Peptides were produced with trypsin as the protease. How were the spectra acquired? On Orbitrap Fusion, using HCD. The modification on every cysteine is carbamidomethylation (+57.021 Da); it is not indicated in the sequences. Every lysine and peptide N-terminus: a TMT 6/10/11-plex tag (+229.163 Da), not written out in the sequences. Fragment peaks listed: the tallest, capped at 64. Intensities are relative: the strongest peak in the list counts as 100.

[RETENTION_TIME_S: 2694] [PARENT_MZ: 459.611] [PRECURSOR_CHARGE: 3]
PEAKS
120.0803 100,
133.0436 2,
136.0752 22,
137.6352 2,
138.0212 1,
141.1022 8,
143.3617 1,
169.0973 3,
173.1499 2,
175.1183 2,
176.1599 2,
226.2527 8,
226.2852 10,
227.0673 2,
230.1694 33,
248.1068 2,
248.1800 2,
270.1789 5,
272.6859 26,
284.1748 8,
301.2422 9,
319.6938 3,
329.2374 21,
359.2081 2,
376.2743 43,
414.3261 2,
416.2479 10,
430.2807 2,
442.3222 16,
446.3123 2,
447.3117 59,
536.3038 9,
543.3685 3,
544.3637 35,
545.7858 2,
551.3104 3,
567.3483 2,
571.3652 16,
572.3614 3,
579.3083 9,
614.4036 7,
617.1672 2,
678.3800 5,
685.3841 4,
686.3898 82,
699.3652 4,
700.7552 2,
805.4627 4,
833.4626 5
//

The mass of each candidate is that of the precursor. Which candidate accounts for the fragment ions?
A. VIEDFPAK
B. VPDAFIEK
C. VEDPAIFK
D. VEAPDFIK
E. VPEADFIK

Answer A: VIEDFPAK.

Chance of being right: 99%
Explained peaks:
m/z 120.0803: imm. F
m/z 141.1022: int PA-CO
m/z 169.0973: int PA
m/z 230.1694: whole tag
m/z 272.6859: y3^2
m/z 301.2422: a1
m/z 329.2374: b1
m/z 376.2743: y1
m/z 414.3261: a2
m/z 430.2807: y2-NH3
m/z 442.3222: b2
m/z 447.3117: y2
m/z 543.3685: a3
m/z 544.3637: y3
m/z 571.3652: b3
m/z 686.3898: b4
m/z 805.4627: a5
m/z 833.4626: b5